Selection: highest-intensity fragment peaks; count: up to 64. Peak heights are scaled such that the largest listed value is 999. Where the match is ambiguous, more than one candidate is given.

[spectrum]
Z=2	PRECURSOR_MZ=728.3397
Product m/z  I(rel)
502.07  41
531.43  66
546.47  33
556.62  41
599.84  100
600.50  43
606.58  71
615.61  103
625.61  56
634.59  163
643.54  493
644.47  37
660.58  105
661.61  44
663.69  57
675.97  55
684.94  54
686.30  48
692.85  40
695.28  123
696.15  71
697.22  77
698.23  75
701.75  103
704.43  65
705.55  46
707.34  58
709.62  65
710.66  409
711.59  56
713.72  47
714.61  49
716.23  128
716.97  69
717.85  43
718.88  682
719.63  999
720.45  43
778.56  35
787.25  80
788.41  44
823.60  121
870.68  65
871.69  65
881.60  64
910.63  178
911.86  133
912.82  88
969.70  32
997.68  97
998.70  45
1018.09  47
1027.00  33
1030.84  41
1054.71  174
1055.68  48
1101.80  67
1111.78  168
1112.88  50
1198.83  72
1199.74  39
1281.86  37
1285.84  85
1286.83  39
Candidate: AVSSGGSSYENLER (firm)
Modifications: none | Chemical formula: C59H94N18O25 | Calculated monoisotopic mass: 1454.6638 Da | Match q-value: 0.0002 | Precursor neutral mass: 1454.665 Da
Interpreted peaks: precursor-H2O++ (719.63), y12++ or y5-NH3 (643.54), y7 (910.63), y9 (1054.71), y10 (1111.78), y12-H2O++ (634.59), y6 (823.60), y5 (660.58), b8-H2O (615.61), y11++ (599.84), y8 (997.68), y12 (1285.84), y11 (1198.83), y4 (531.43), y10 isotope (1112.88), y9 isotope (1055.68), y8 isotope (998.70), y5 isotope (661.61), y11 isotope (1199.74), y12 isotope (1286.83), b13 (1281.86), b9-H2O (778.56), b7 (546.47)

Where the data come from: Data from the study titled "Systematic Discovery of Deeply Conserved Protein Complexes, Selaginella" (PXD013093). Species sampled: Selaginella moellendorffii. Conditions of this sample: run type: fraction series; material: green tissue; extract: native protein extract, size exclusion chromatography; fraction: SEC fraction 23. Digest: trypsin. The mass spectrometer was Orbitrap Fusion Lumos. Fragment masses are of low resolution, good to about 0.5 m/z.